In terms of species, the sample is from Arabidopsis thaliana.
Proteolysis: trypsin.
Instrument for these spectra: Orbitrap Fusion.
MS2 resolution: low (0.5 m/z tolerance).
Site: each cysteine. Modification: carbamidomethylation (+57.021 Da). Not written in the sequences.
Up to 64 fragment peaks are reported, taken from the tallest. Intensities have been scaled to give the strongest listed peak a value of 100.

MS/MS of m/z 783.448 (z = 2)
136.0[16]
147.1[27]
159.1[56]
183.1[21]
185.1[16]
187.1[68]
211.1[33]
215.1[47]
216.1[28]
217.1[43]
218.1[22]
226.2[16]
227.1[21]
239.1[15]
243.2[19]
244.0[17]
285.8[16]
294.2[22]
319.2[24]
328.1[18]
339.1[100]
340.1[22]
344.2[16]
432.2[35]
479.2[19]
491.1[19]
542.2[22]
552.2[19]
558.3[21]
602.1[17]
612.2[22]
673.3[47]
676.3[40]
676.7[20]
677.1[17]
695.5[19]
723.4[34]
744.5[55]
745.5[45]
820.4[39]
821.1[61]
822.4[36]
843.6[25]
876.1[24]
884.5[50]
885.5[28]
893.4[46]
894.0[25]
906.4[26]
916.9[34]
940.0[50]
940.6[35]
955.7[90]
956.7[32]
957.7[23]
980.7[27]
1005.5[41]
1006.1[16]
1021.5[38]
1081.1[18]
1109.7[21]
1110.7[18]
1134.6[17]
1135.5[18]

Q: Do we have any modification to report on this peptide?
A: None.

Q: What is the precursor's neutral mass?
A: Applying (m/z − 1.00728) × 2 yields 1564.881 Da.

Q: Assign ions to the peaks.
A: y1+ = 147.1, a2+ = 187.1, b2+ = 215.1, y2+ = 218.1, y3+ = 319.2, b3+ = 328.1, y4+ = 432.2, a5+ = 558.3, y7+ = 673.3, y13++ = 676.3, b6+ = 723.4, y8+ = 744.5, b7+ = 822.4, y9+ = 843.6, b8+ = 893.4, y10+ = 980.7, b10+ = 1021.5, y11+ = 1109.7, y11+ isotope = 1110.7, b11+ = 1134.6

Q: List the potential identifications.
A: TLLEEHVAAGILTAK
Conf.: 99%

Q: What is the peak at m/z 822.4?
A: The ion b7+ accounts for m/z 822.4: the first 7 residues (TLLEEHV), charge 1+.

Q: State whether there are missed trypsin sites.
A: None.

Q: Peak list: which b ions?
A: b2, b3, b6, b7, b8, b10 and b11.

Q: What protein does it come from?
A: Pre-mRNA-processing protein 40A (PRP40A, B6EUA9), residues 622 to 636 (other genes whose proteins hold it: 2).